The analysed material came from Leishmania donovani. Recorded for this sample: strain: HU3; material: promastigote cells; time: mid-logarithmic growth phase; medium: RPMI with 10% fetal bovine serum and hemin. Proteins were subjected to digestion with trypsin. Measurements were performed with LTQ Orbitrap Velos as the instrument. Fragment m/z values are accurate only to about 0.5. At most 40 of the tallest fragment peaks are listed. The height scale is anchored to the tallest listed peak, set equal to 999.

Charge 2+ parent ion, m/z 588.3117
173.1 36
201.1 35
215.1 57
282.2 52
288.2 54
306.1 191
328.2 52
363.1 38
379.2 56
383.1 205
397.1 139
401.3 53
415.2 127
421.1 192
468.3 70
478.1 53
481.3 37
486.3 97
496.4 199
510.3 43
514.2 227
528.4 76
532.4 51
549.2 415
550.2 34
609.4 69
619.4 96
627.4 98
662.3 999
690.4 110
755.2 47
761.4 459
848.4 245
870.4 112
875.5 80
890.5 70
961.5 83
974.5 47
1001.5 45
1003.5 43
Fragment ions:
m/z 306.1: y2 +MR
m/z 421.1: y3 +D
m/z 549.2: y4 +Q
m/z 662.3: y5 +I
m/z 761.4: y6 +V
m/z 848.4: y7 +S
m/z 961.5: y8 +L
m/z 481.3: y8²⁺
m/z 215.1: b2 +VD
m/z 328.2: b3 +L
m/z 415.2: b4 +S
m/z 514.2: b5 +V
m/z 627.4: b6 +I
m/z 870.4: b8 +QD
m/z 1001.5: b9 +M
m/z 288.2: y2-H2O
m/z 397.1: b4-H2O
m/z 496.4: b5-H2O
m/z 609.4: b6-H2O
m/z 486.3: a5
m/z 550.2: y4+i
First choice: VDLSVIQDMR
Posterior probability: 99%
Modified residues: none | Molecular formula: C49H86N14O17S | Precursor error: +6.2 ppm | Explained intensity: 76% | Source protein: Carbon-nitrogen hydrolase family protein (CGC20_5570, A0A504Y3T2) | Protein's organism: Leishmania donovani | Measured neutral mass: 1174.609 Da